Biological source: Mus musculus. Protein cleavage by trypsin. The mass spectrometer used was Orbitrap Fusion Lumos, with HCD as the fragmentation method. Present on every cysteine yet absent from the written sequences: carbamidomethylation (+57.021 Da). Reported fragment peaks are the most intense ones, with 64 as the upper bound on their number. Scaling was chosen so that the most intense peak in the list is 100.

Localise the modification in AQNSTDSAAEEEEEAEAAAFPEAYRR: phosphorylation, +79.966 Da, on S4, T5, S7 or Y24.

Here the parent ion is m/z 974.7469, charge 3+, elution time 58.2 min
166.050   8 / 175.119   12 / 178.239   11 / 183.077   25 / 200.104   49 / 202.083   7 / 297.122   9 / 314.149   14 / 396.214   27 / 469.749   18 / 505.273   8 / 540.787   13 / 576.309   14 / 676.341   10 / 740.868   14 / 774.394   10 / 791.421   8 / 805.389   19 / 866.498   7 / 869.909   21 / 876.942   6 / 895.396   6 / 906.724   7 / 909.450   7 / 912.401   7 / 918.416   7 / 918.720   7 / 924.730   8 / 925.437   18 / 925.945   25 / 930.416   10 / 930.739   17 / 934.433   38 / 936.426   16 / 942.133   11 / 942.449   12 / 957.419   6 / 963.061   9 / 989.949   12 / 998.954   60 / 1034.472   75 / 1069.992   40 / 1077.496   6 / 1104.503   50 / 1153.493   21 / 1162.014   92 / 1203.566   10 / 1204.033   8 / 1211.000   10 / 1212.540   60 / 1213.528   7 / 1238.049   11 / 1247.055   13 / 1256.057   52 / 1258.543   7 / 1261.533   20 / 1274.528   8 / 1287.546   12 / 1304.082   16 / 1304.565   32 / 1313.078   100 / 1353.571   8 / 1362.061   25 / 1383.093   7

The site turns out to be S7: AQNSTDS[Phospho]AAEEEEEAEAAAFPEAYRR. Ion evidence (y20++ at 1153.493 and y21++ at 1211.000) fits S7, not T5. A modification at S7 accounts for y20++ at 1153.493, y21++ at 1211.000 and y22++ at 1261.533, whereas one at S4 does not. For y17++ at 998.954, y18++ at 1034.472 and y19++ at 1069.992, S7 gives a match and placement on Y24 gives none.

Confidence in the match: 0.99
Labelled peaks:
175.119 y1
183.077 b2-NH3
200.104 b2
202.083 internal-NS
297.122 b3-NH3
314.149 b3
396.214 y6++
469.749 y7++
505.273 y8++
540.787 y9++
576.309 y10++
676.341 y12++
740.868 y13++
774.394 y6-NH3
791.421 y6
805.389 y14++
869.909 y15++
925.437 y16-H2O++
925.945 y16-H2O++ M+1
934.433 y16++
989.949 y17-H2O++
998.954 y17++
1034.472 y18++
1069.992 y19++
1104.503 y20-H3PO4++
1153.493 y20++
1162.014 y21-H3PO4++
1211.000 y21++
1212.540 y22-H3PO4++
1256.057 y23-H3PO4++
1261.533 y22++
1313.078 y24-H3PO4++
1362.061 y24++